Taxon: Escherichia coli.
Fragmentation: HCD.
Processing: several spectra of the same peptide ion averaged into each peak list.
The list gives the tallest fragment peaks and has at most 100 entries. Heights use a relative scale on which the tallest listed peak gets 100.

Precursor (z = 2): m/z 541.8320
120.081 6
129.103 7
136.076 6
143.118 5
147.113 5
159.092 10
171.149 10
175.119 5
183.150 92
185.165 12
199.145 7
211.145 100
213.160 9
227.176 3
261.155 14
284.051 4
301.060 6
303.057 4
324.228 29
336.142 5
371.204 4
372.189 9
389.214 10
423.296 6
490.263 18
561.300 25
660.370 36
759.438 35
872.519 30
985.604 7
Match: PLIVVATQGGK
Probability correct: 0.99
Other contenders: none
Theoretical neutral mass: 1081.6495 Da
Explained intensity: 90%
Order not shown by the fragments: none
Fragment ions: y1-H2O = 129.103, y1 = 147.113, int. VV-CO = 171.149, a2 = 183.150, int. IV-CO = 185.165, int. VV = 199.145, b2 = 211.145, int. IV = 213.160, int. LI = 227.176, y3 = 261.155, b3 = 324.228, y4-H2O = 371.204, y4-NH3 = 372.189, y4 = 389.214, b4 = 423.296, y5 = 490.263, y6 = 561.300, y7 = 660.370, y8 = 759.438, y9 = 872.519, y10 = 985.604